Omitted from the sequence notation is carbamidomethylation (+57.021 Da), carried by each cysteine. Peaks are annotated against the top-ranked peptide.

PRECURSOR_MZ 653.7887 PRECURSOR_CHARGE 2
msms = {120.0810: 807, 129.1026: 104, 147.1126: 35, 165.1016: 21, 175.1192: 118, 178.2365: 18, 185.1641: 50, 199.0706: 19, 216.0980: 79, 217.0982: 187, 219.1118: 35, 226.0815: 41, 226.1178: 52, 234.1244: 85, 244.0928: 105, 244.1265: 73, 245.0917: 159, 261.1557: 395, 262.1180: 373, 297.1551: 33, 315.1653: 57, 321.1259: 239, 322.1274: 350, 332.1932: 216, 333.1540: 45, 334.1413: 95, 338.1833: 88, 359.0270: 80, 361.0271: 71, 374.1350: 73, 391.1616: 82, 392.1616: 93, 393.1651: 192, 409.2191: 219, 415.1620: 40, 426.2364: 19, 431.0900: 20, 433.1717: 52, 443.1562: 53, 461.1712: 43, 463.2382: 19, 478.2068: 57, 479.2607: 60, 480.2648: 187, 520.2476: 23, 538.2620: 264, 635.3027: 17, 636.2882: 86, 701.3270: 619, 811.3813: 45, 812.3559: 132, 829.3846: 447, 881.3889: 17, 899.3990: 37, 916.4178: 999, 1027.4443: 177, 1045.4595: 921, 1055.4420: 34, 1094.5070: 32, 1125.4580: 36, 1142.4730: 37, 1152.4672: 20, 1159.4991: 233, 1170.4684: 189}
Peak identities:
- 175.1192: y1
- 338.1833: y2
- 409.2191: y3
- 538.2620: y4
- 701.3270: y5
- 829.3846: y6
- 916.4178: y7
- 1045.4595: y8
- 1159.4991: y9
- 262.1180: b2
- 391.1616: b3
- 520.2476: y4-H2O
- 811.3813: y6-H2O
- 812.3559: y6-NH3
- 1027.4443: y8-H2O
- 1142.4730: y9-NH3
- 245.0917: b2-NH3
- 374.1350: b3-NH3
- 461.1712: b4-NH3
- 234.1244: a2
- 216.0980: SQ internal
- 226.0815: NE-H2O internal
- 244.0928: NE internal
- 120.0810: Imm-F
Best hit: FNESQYEAYR (prob. 99%)
Precursor error: +0.2 ppm
Bond coverage: 9 of 9
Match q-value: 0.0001
Species: Trichoplusia ni
Precursor neutral mass: 1305.563 Da
Order not fixed by the main ion series: none

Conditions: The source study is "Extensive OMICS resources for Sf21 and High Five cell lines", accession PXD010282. Species listed for the study: Spodoptera frugiperda and Trichoplusia ni. Recorded for this sample: strain: High Five; material: cells; extract: tryptic peptides, high pH reversed-phase prefractionated; method: MaxQuant Andromeda peak list, HCD FTMS. Protein cleavage by trypsin. The software merged each recognised isotope cluster into one peak at charge 1.